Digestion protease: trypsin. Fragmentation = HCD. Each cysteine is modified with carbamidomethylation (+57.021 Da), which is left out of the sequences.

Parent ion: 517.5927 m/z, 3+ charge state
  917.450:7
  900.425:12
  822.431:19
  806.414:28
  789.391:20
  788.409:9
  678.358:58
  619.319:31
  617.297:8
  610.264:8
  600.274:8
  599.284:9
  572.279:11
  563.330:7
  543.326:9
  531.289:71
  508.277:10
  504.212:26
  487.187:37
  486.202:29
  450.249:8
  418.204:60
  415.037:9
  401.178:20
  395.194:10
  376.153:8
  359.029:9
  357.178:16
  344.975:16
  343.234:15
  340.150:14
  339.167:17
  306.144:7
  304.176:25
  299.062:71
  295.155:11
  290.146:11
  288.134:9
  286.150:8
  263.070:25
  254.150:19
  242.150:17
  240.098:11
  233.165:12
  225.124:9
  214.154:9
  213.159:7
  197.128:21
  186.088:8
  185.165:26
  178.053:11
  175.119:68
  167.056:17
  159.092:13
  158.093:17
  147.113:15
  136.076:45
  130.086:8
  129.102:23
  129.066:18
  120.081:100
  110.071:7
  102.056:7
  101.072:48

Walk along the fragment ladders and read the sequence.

The neutral mass is 1549.756 Da for the 3+ precursor at m/z 517.5927.

y series, C-terminal residue first, counted from water plus a proton (19.018):
y1 175.119: +156.101 = R
y2 290.146: +115.027 = D
y3 418.204: +128.058 = Q
y4 531.289: +113.085 = L/I
y5 678.358: +147.069 = F
y6 806.414: +128.056 = Q
Between the last y ion and the whole peptide (MH+): 744.35 = an unread stretch

b series | from N-terminus | start H+ (1.007):
b2 242.150: +241.143 = a gap (could be L/I + Q, in either order)
b3 357.178: +115.028 = D
b4 504.212: +147.034 = M(+15.99)
b5 617.297: +113.085 = L/I

Across the two ladders, b 617.297 to the complement of y 806.414: 128.06 = Q

Partial sequence: {241.143}DM(+15.99)LQQFLQDR. L stands for leucine or isoleucine, which have the same mass.

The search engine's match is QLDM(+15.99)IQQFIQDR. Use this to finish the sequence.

Gap 241.143 -> QL (241.143)
Peptide mass: 1549.756 Da (calculated).

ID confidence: near certain
What each peak is: a1 at 101.072; immonium F at 120.081; y1-NH3 at 158.093; y1 at 175.119; a2 at 214.154; b2-NH3 at 225.124; b2 at 242.150; internal-DM(+15.99) at 263.070; y2 at 290.146; b3-H2O at 339.167; b3-NH3 at 340.150; b3 at 357.178; internal-LDM(+15.99) at 376.153; y6-NH3++ at 395.194; y3-NH3 at 401.178; y3 at 418.204; b4-H2O at 486.202; b4-NH3 at 487.187; b4 at 504.212; y4 at 531.289; b5-H2O at 599.284; b5-NH3 at 600.274; b5 at 617.297; y5 at 678.358; y6-H2O at 788.409; y6-NH3 at 789.391; y6 at 806.414; y7-NH3 at 917.450